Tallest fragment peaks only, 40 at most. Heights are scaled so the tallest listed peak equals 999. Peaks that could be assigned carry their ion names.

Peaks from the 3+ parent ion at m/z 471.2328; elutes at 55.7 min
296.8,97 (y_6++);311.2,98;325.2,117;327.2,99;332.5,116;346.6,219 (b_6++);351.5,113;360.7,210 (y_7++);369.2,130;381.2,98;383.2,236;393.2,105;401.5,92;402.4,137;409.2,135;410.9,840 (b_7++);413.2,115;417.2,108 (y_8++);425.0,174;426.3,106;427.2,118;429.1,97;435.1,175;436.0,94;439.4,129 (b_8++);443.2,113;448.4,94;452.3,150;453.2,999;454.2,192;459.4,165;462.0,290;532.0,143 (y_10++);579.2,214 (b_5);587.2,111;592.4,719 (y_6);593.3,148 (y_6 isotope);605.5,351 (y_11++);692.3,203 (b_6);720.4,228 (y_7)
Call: DSFDNIQGFVAAK
Estimated confidence: fairly high, 90%
Other contenders: none close
Modifications: none; Formula: C63H94N16O21; Mass error: -1.0 ppm; Intensity explained: 45%; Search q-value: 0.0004

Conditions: Experimental condition: run type: fraction series; organism: Methanosaeta and Candidatus Velamenicoccus archaeovorus (enrichment culture); material: cells; medium: methanogenic medium with limonene as carbon source; fraction: gel slice 01. Proteins were cut into peptides with trypsin. Fragment spectra were generated by CID and measured on LTQ Orbitrap Velos. MS2 resolution: low (0.5 m/z tolerance).